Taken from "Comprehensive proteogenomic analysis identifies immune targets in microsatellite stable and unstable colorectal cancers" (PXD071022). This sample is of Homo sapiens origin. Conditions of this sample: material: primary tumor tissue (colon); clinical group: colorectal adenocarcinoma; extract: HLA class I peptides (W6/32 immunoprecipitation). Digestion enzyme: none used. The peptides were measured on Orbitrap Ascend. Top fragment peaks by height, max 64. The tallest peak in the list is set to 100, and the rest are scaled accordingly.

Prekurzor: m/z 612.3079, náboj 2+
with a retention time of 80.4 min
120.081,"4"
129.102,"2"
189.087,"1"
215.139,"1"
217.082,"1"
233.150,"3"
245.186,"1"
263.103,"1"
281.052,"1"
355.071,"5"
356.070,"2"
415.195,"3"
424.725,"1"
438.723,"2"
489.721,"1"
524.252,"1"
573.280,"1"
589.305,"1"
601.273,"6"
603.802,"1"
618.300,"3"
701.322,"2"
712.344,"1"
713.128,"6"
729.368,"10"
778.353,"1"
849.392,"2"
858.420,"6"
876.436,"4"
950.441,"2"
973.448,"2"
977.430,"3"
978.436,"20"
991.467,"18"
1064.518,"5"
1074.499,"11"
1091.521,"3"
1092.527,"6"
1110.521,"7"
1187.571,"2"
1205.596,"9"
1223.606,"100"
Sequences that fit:
- REEWKFDTL 99%
Mods: none
Mass error: +2.5 ppm
Bond coverage: 5 of 8
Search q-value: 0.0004
Peak labels: 120.081 [imm F] | 215.139 [y2-H2O] | 233.150 [y2] | 415.195 [b3] | 438.723 [b6^2] | 573.280 [a4] | 601.273 [b4] | 712.344 [b5-NH3] | 729.368 [b5] | 858.420 [b6-H2O] | 876.436 [b6] | 973.448 [b7-H2O] | 991.467 [b7] | 1074.499 [b8-H2O] | 1223.606 [p]